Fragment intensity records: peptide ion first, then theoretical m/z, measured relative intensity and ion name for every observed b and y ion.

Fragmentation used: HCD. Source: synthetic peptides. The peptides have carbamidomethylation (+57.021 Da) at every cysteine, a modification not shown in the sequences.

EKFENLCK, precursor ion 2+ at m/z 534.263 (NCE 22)
307.1435 1 y_2
469.7419 2 y_7++
534.2704 100 y_4
663.3130 1 y_5
810.3815 4 y_6

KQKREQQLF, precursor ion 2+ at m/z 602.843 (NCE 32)
166.0863 8 y_1
257.1608 6 b_2
279.1703 7 y_2
399.7327 8 b_6++
463.7620 52 b_7++
520.3040 100 b_8++
538.7960 10 y_8++
541.3569 5 b_4
798.4581 12 b_6
820.4312 10 y_6
926.5167 14 b_7
948.5261 29 y_7
1076.5847 31 y_8

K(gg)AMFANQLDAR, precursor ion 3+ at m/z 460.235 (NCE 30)
175.1190 19 y_1
237.6372 2 y_4++
246.1561 60 y_2
296.6492 2 b_4++
301.6665 1 y_5++
314.1823 16 b_2
332.1678 3 b_5++
358.6879 1 y_6++
361.1830 100 y_3
389.1892 7 b_6++
445.2228 41 b_3
453.2185 4 b_7++
474.2671 67 y_4
509.7606 3 b_8++
592.2912 53 b_4
602.3256 25 y_5
663.3283 34 b_5
716.3686 14 y_6
777.3712 11 b_6
787.4057 3 y_7
905.4298 5 b_7

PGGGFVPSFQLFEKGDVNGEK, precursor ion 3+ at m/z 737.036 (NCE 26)
147.1128 7 y_1
155.0815 10 b_2
212.1030 7 b_3
269.1244 7 b_4
416.1928 24 b_5
515.2612 41 b_6
546.2882 7 y_5
718.3366 10 y_7
846.4145 7 b_9
847.9229 100 y_15++
897.4570 24 y_16++
970.9913 7 y_17++
974.4730 3 b_10
975.4742 7 y_9
999.5020 7 y_18++
1028.0127 14 y_19++
1056.5234 28 y_20++
1122.5426 7 y_10
1235.6266 3 y_11
1694.8384 3 y_15

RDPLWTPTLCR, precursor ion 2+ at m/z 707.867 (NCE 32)
175.1190 26 y_1
272.1353 100 b_2
335.1496 1 y_2
448.2337 2 y_3
482.2722 2 b_4
646.3341 27 y_5
668.3515 11 b_5
747.3818 12 y_6
769.3992 15 b_6
933.4611 12 y_7
967.4996 8 b_8
1080.5836 6 b_9
1143.5979 95 y_9
1240.6143 8 b_10
1258.6249 9 y_10

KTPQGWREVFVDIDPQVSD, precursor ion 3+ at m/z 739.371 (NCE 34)
134.0448 15 y_1
221.0768 66 y_2
228.1343 1 b_4++
230.1499 11 b_2
320.1452 7 y_3
455.2613 2 b_4
541.7907 4 b_9++
545.2566 7 y_5
615.3250 11 b_10++
664.8591 17 b_11++
722.3726 61 b_12++
778.9146 16 b_13++
836.4281 100 b_14++
884.9545 7 b_15++
948.9838 17 b_16++
983.5057 2 b_8
998.5180 1 b_17++
1082.5741 3 b_9
1229.6426 2 b_10
1443.7379 9 b_12

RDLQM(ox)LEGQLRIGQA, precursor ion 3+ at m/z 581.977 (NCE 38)
218.1135 3 y_2
257.1426 35 b_4++
272.1353 12 b_2
275.1350 3 y_3
330.6603 55 b_5++
385.2194 25 b_3
388.2191 2 y_4
513.2780 100 b_4
544.3202 19 y_5
657.4042 24 y_6
660.3134 58 b_5
678.8563 8 b_11++
763.9090 3 b_13++
773.3975 14 b_6
785.4628 9 y_7
842.4843 68 y_8
902.4400 4 b_7
959.4615 2 b_8
971.5269 24 y_9
1084.6110 6 y_10
1087.5200 2 b_9

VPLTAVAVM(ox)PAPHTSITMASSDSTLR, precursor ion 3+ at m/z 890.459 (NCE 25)
175.1190 12 y_1
197.1284 35 b_2
310.2125 20 b_3
411.2602 18 b_4
476.2827 10 y_4
482.2973 50 b_5
581.3657 30 b_6
652.4028 100 b_7
701.3816 8 b_14++
751.4713 12 b_8
765.3737 18 y_7
802.3909 38 y_15++
836.4108 18 y_8
837.9094 5 y_16++
851.9634 5 b_17++
886.4358 60 y_17++
898.5067 18 b_9
953.0023 5 b_19++
959.9535 50 y_18++
967.4513 8 y_9
1009.4877 43 y_19++
1045.0062 83 y_20++
1066.5966 8 b_11
1068.4990 27 y_10
1094.5405 75 y_21++
1130.0591 40 y_22++
1180.5829 58 y_23++
1181.5830 48 y_11
1237.1249 32 y_24++
1268.6151 8 y_12
1369.6627 10 y_13
1603.7744 15 y_15

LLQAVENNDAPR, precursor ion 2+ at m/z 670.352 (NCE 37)
175.1190 18 y_1
227.1754 27 b_2
272.1717 34 y_2
343.2088 74 y_3
355.2340 26 b_3
426.2711 8 b_4
458.2358 9 y_4
572.2787 14 y_5
686.3217 41 y_6
815.3642 81 y_7
914.4326 78 y_8
985.4697 100 y_9
1113.5283 40 y_10

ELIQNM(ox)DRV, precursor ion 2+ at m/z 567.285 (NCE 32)
118.0863 1 y_1
243.1339 60 b_2
274.1874 14 y_2
389.2143 13 y_3
389.6793 12 y_6++
446.2213 15 y_7++
536.2497 12 y_4
650.2927 83 y_5
778.3512 100 y_6
891.4353 50 y_7

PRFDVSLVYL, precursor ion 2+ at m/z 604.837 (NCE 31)
132.1019 6 y_1
254.1611 2 b_2
295.1652 50 y_2
351.6821 1 b_6++
394.2336 4 y_3
401.2296 1 b_3
408.2242 5 b_7++
457.7584 1 b_8++
516.2565 7 b_4
615.3250 4 b_5
702.3569 17 b_6
815.4410 80 b_7
914.5094 100 b_8
1077.5728 10 b_9

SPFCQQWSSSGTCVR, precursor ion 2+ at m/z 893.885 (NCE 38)
175.1190 58 y_1
185.0921 36 b_2
274.1874 4 y_2
332.1605 30 b_3
434.2180 6 y_3
492.1911 10 b_4
592.2872 22 y_5
679.3192 25 y_6
766.3512 44 y_7
853.3832 97 y_8
1039.4625 100 y_9
1167.5211 41 y_10
1295.5797 24 y_11
1455.6104 20 y_12

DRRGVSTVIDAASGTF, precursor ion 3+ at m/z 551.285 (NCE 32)
166.0863 82 y_1
267.1339 18 y_2
324.1554 2 y_3
386.7067 3 b_7++
428.2365 2 b_3
436.2408 9 b_8++
492.7829 13 b_9++
550.2964 100 b_10++
585.8149 54 b_11++
621.3335 65 b_12++
664.8495 35 b_13++
693.3602 56 b_14++
743.8840 26 b_15++